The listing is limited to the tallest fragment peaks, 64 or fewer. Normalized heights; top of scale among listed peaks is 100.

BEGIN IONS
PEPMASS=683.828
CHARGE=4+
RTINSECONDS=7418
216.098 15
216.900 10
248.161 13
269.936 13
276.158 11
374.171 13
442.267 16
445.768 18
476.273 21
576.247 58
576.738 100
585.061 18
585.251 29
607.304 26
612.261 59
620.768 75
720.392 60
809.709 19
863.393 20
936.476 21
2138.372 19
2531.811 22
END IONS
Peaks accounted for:
216.098  internal SQ
248.161  y2
374.171  internal ELM
442.267  internal ISQL
476.273  y4
576.247  b10-H2O^2
576.738  b10-NH3^2
585.251  b10^2
607.304  y5
612.261  b11-NH3^2
620.768  b11^2
720.392  y6
936.476  y8
Top hit: QYSHHSSVQDAISQLDSELMDITK, 90%
Elemental formula: C115H182N32O43S | Monoisotopic mass: 2731.2759 Da | Intensity explained: 77% | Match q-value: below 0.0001 | Precursor neutral mass: 2731.283 Da | Order not shown by the fragments: Q1-D10, I12-D16, S17-E18, D21-I22, T23-K24

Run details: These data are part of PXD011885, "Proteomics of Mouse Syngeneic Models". The biological source of the sample is Mus musculus. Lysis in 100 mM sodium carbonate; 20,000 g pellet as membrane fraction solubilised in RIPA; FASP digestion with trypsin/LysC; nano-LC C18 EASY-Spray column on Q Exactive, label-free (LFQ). Sample conditions: strain: CT26; tumor type: colorectal cancer; extract: membrane-enriched fraction. Proteolysis: trypsin. The instrument in this experiment was Q Exactive; ions were fragmented by HCD.